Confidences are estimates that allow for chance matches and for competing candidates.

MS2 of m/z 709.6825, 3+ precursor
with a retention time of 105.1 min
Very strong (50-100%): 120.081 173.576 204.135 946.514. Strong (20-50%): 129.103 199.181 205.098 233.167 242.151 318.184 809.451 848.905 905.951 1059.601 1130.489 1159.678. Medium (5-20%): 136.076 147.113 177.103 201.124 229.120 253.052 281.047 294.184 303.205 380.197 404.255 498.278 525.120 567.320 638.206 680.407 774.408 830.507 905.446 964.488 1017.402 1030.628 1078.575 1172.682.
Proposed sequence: FGIIC[+45.9877]MEDLIHEIYTVGK (high, 99%)
Mods: methylthio (MMTS) blocking on C5
Chemical formula: C96H151N21O27S3
Bond coverage: 14 of 17
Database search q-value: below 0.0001
Source protein: Large ribosomal subunit protein uL30 (Rpl7, P14148)
Organism: Mus musculus
Fragment annotation: {"120.081": "Imm-F", "129.103": "y1-H2O", "136.076": "Imm-Y", "147.113": "y1", "177.103": "a2", "201.124": "internal TV", "204.135": "y2", "205.098": "b2", "229.120": "internal DL", "253.052": "internal C[+45.9877]M-CO", "281.047": "internal C[+45.9877]M", "303.205": "y3", "318.184": "b3", "380.197": "internal IHE", "404.255": "y4", "525.120": "internal C[+45.9877]MED", "567.320": "y5", "680.407": "y6", "774.408": "y13^2", "809.451": "y7", "848.905": "y14^2", "905.446": "y15^2", "905.951": "y15^2 M+1", "946.514": "y8", "1059.601": "y9", "1172.682": "y10"}

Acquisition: Taxonomy: Mus musculus. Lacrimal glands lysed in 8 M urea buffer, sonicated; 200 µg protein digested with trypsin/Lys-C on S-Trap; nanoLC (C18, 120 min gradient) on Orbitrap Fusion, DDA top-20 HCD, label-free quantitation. Recorded for this sample: material: lacrimal gland; strain: NOR/LtJ (NOD-derived); health: Sjögren's disease model (dry eye); time: 38 weeks of age; extract: urea lysate, S-Trap tryptic digest. Digestion of the proteins employed trypsin. The measurements used Orbitrap Fusion ETD as the mass spectrometer and HCD for fragmentation.